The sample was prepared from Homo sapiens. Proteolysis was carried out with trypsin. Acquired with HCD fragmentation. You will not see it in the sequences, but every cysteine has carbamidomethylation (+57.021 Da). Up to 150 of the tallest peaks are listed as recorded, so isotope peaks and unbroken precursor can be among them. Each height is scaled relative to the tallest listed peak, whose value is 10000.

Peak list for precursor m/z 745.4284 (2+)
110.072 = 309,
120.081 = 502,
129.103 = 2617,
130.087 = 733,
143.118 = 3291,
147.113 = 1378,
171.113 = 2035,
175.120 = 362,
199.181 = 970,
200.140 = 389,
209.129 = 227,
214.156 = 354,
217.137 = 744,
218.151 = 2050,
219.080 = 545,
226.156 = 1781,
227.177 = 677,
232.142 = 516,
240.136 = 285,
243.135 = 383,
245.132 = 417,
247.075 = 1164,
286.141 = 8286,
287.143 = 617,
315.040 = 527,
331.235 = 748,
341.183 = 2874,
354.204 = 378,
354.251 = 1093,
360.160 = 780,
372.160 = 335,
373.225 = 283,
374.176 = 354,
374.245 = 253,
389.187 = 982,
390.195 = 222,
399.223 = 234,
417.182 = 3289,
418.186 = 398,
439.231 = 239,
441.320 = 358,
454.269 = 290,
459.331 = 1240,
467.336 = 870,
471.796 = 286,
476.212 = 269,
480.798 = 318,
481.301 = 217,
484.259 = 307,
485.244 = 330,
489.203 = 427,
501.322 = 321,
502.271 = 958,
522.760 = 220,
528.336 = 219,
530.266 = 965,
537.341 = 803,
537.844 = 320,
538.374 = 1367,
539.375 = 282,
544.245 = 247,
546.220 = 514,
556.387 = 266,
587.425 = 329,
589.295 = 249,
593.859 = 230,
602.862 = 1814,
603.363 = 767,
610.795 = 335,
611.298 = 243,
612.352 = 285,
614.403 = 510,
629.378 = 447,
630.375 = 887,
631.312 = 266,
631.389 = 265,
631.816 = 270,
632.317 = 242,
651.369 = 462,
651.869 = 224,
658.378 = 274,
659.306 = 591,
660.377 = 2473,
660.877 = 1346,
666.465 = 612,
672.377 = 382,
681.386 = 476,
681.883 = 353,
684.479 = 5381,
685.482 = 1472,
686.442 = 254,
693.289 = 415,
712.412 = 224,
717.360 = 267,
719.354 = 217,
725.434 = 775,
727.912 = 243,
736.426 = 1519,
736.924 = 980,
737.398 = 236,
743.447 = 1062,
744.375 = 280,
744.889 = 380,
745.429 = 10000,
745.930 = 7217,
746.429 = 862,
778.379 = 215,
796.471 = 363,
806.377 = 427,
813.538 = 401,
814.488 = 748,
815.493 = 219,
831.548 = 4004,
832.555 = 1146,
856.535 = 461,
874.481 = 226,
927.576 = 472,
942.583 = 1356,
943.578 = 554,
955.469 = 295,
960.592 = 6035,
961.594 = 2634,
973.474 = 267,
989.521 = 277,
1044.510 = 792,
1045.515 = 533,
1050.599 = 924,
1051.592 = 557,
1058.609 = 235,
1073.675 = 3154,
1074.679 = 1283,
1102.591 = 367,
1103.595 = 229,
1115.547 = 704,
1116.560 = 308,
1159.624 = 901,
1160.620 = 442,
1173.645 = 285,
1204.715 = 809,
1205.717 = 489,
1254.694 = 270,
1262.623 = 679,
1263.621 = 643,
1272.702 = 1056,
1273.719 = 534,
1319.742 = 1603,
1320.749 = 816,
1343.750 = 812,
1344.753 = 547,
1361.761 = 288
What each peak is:
mz,ion
147.11,y1 +K
218.15,y2 +A
331.24,y3 +I
459.33,y4 +K
587.43,y5 +K
684.48,y6 +P
831.55,y7 +F
960.59,y8 +E
480.80,y8^2
1073.68,y9 +I
537.34,y9^2
1204.72,y10 +M
602.86,y10^2
1319.74,y11 +D
660.38,y11^2
171.11,b2 +GI
286.14,b3 +D
417.18,b4 +M
530.27,b5 +I
659.31,b6 +E
806.38,b7 +F
1159.62,b10 +PKK
1272.70,b11 +I
1343.75,b12 +A
672.38,b12^2
129.10,y1-H2O
130.09,y1-NH3
200.14,y2-H2O
441.32,y4-H2O
942.58,y8-H2O
471.80,y8-H2O^2
528.34,y9-H2O^2
593.86,y10-H2O^2
651.37,y11-H2O^2
1254.69,b11-H2O
143.12,a2
389.19,a4
502.27,a5
631.31,a6
778.38,a7
736.43,p-H2O^2
745.43,p^2
217.14,internal MI-CO
219.08,internal DM-CO
226.16,internal PK
243.14,internal IE
245.13,internal MI
247.08,internal DM
354.25,internal PKK
360.16,internal IDM
373.23,internal FPK
374.18,internal MIE
467.34,internal PKKI
489.20,internal DMIE
501.32,internal FPKK
538.37,internal PKKIA
120.08,imm(F)
287.14,b3 isotope
418.19,b4 isotope
481.30,y8^2 isotope
537.84,y9^2 isotope
539.38,internal PKKIA isotope
603.36,y10^2 isotope
651.87,y11-H2O^2 isotope
660.88,y11^2 isotope
685.48,y6 isotope
736.92,p-H2O^2 isotope
745.93,p^2 isotope
746.43,p^2 2nd isotope
832.56,y7 isotope
943.58,y8-H2O isotope
961.59,y8 isotope
1074.68,y9 isotope
1160.62,b10 isotope
1205.72,y10 isotope
1320.75,y11 isotope
1344.75,b12 isotope
Leading candidate: GIDMIEFPKKIAK - very high
Modifications: none; Bond coverage: 11 of 12; Protein match: cGMP-dependent protein kinase 1 (PRKG1, Q13976); Location: 573-585